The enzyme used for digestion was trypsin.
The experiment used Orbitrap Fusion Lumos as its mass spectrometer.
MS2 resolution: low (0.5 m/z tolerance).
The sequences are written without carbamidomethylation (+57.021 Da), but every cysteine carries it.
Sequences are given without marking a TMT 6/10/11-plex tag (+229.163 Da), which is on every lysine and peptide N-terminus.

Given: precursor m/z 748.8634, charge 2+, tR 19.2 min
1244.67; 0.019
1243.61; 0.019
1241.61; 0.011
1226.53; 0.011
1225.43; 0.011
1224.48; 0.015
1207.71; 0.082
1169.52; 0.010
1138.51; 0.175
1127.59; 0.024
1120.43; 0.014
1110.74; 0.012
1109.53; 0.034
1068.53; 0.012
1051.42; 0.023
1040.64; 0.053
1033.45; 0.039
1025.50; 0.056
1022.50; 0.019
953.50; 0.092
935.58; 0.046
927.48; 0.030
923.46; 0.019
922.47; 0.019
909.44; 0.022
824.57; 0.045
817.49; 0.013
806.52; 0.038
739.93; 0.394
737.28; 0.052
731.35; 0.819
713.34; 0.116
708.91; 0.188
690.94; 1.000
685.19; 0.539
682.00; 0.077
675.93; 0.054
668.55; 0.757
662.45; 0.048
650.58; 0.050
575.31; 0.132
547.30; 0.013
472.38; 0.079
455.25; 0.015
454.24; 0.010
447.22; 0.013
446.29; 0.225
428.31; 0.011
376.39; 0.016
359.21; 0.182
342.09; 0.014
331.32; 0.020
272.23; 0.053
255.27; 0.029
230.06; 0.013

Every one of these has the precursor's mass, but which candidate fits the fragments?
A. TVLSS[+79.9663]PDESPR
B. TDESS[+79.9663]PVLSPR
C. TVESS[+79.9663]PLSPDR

Answer: B
Matches (b and y ions) = 5 for A, 13 for B and 3 for C.

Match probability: 0.99
Fragment annotation:
| m/z | ion |
|---|---|
| 255.27 | y_2-NH3 |
| 272.23 | y_2 |
| 331.32 | b_1 |
| 359.21 | y_3 |
| 428.31 | b_2-H2O |
| 446.29 | b_2 |
| 447.22 | b_2 M+1 |
| 472.38 | y_4 |
| 575.31 | b_3 |
| 650.58 | y_6-H2O |
| 662.45 | b_4 |
| 668.55 | y_6 |
| 731.35 | b_5-H3PO4 |
| 739.93 | prec-H2O²⁺ |
| 824.57 | y_8-H3PO4 |
| 909.44 | b_6-NH3 |
| 927.48 | b_7-H3PO4 |
| 953.50 | y_9-H3PO4 |
| 1025.50 | b_7 |
| 1033.45 | y_9-H2O |
| 1040.64 | b_8-H3PO4 |
| 1051.42 | y_9 |
| 1068.53 | y_10-H3PO4 |
| 1127.59 | b_9-H3PO4 |
| 1138.51 | b_8 |
| 1207.71 | b_9-H2O |